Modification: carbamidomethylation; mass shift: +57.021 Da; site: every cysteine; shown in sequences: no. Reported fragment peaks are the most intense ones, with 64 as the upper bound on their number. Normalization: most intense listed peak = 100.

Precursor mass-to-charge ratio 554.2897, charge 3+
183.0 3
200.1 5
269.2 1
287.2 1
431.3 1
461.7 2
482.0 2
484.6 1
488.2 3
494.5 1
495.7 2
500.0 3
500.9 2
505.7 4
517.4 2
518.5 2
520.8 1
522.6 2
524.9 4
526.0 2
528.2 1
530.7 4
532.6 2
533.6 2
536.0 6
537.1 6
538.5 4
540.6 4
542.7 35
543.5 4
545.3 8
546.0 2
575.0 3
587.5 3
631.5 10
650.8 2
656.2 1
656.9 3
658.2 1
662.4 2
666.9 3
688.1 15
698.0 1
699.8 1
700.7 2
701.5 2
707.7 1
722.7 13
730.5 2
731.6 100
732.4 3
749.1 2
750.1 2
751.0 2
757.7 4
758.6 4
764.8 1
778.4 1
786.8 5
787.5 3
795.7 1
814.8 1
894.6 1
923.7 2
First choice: AQSILDITSDSVFHK (prob. 99%)
PTMs: none | Elemental formula: C73H117N19O25 | Calculated mass: 1659.8468 Da | Error: +0.3 ppm | Explained intensity: 47% | Bond coverage: 5 of 14 | Residues the ladder does not order: A1-Q2, I7-K15
Peaks accounted for: b2-NH3 at 183.0, b2 at 200.1, y9^2+ at 517.4, y10^2+ at 575.0, y11^2+ at 631.5, y12^2+ at 688.1, y13-H2O^2+ at 722.7, y13^2+ at 731.6

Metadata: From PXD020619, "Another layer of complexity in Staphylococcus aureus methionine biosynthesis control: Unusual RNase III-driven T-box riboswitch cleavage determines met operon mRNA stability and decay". Organism: Staphylococcus aureus subsp. aureus str. Newman. Recorded for this sample: strain: Newman; material: cells; medium: chemically defined medium without methionine; treatment: methionine addition after methionine deprivation; dose: 10 mM methionine; time: 60 min after methionine addition; method: Orbitrap Elite, label-free. The proteins had been digested by trypsin. Which fragmentation method? CID. Fragments were measured at unit resolution, so match them within 0.5 m/z.